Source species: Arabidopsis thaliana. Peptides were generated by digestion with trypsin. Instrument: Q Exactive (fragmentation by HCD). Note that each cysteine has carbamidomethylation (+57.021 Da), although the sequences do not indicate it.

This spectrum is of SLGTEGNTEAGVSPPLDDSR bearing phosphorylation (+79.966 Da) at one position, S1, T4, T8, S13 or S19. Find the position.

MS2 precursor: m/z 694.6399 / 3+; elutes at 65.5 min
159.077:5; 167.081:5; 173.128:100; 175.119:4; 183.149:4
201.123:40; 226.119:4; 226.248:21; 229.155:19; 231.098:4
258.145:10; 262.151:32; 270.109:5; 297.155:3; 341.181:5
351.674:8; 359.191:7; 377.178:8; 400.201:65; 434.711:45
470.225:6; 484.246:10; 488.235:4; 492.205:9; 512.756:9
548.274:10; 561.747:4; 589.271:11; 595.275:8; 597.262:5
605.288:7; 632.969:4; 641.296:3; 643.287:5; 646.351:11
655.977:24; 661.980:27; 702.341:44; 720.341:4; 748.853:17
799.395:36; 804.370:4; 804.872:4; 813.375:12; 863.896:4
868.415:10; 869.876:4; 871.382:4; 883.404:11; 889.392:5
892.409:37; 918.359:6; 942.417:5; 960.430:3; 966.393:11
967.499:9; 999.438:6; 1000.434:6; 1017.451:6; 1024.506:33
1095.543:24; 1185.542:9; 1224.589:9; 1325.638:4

b9 at 889.392, y8 at 966.393 and b11 at 1017.451: consistent with S13, not with T8. The signal assigned to y7++ at 400.201, y6 at 702.341 and y7 at 799.395 is compatible with S13 and not with S19. Take b4 at 359.191, y8 at 966.393 and b11 at 1017.451: this evidence fits S13 and not T4. The site is S13, and the peptide is written SLGTEGNTEAGVS[Phospho]PPLDDSR.

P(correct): 0.99
Fragment ions:
m/z 173.128: a2
m/z 400.201: y7++
m/z 434.711: y8-H3PO4++
m/z 702.341: y6
m/z 201.123: b2
m/z 892.409: y18-H3PO4++
m/z 799.395: y7
m/z 1024.506: y10-H3PO4
m/z 262.151: y2
m/z 661.980: precursor-H3PO4+++
m/z 1095.543: y11-H3PO4
m/z 748.853: y15-H3PO4++
m/z 813.375: y16-H3PO4++
m/z 966.393: y8
m/z 548.274: y11-H3PO4++
m/z 484.246: y9-H3PO4++
m/z 868.415: y8-H3PO4
m/z 258.145: b3
m/z 512.756: y10-H3PO4++
m/z 1185.542: b13-H3PO4
m/z 492.205: y4
m/z 1224.589: y12-H3PO4
m/z 351.674: y6++
m/z 377.178: y3
m/z 605.288: y5
m/z 359.191: b4
m/z 1017.451: b11
m/z 470.225: b5-H2O
m/z 1000.434: b11-H2O M+1
m/z 999.438: b11-H2O
m/z 889.392: b9
m/z 597.262: y11++
m/z 159.077: int. GT
m/z 341.181: b4-H2O
m/z 942.417: b10-H2O
m/z 720.341: y14-H3PO4++
m/z 231.098: int. TE
m/z 488.235: b5
m/z 175.119: y1
m/z 863.896: y17-H3PO4++
m/z 561.747: y10++
m/z 871.382: b9-H2O
m/z 1325.638: y13-H3PO4
m/z 960.430: b10